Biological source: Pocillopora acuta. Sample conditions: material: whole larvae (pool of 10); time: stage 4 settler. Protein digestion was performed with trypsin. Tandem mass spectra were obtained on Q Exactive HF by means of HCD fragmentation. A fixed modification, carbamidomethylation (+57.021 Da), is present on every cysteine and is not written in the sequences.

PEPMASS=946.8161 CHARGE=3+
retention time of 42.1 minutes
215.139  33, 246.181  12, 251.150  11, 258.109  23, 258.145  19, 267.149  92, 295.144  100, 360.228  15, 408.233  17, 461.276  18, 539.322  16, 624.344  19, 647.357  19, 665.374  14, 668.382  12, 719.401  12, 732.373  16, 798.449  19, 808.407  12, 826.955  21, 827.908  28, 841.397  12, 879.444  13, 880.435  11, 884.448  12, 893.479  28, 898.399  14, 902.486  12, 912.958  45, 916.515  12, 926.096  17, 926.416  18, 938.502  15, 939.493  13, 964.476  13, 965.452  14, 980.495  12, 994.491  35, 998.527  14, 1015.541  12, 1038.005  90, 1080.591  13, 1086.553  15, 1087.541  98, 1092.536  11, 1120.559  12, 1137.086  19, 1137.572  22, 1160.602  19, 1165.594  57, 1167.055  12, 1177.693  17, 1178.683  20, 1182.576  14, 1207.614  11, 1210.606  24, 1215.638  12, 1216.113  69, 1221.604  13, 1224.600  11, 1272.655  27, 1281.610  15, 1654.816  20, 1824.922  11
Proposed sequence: FFLTGVVSYGIGCARPGYP(ox)GVYTNVK [70%]
Measured neutral mass: 2837.426 Da
Explained peaks:
215.139  33 = int. LT, 246.181  12 = y2, 251.150  11 = unassigned, 258.109  23 = unassigned, 258.145  19 = int. TGV, 267.149  92 = a2, 295.144  100 = b2, 360.228  15 = y3, 408.233  17 = b3, 461.276  18 = y4, 539.322  16 = unassigned, 624.344  19 = y5, 647.357  19 = b6-18, 665.374  14 = b6, 668.382  12 = unassigned, 719.401  12 = unassigned, 732.373  16 = unassigned, 798.449  19 = unassigned, 808.407  12 = unassigned, 826.955  21 = unassigned, 827.908  28 = y15^2, 841.397  12 = unassigned, 879.444  13 = unassigned, 880.435  11 = unassigned, 884.448  12 = y16^2, 893.479  28 = y8, 898.399  14 = unassigned, 902.486  12 = unassigned, 912.958  45 = y17^2, 916.515  12 = unassigned, 926.096  17 = unassigned, 926.416  18 = unassigned, 938.502  15 = unassigned, 939.493  13 = unassigned, 964.476  13 = b18-18^2, 965.452  14 = unassigned, 980.495  12 = unassigned, 994.491  35 = y18^2, 998.527  14 = unassigned, 1015.541  12 = unassigned, 1038.005  90 = y19^2, 1080.591  13 = unassigned, 1086.553  15 = unassigned, 1087.541  98 = y20^2, 1092.536  11 = unassigned, 1120.559  12 = unassigned, 1137.086  19 = y21^2, 1137.572  22 = unassigned, 1160.602  19 = unassigned, 1165.594  57 = y22^2, 1167.055  12 = unassigned, 1177.693  17 = unassigned, 1178.683  20 = unassigned, 1182.576  14 = unassigned, 1207.614  11 = y23-17^2, 1210.606  24 = y11, 1215.638  12 = unassigned, 1216.113  69 = y23^2, 1221.604  13 = unassigned, 1224.600  11 = unassigned, 1272.655  27 = y24^2, 1281.610  15 = unassigned, 1654.816  20 = y15, 1824.922  11 = y17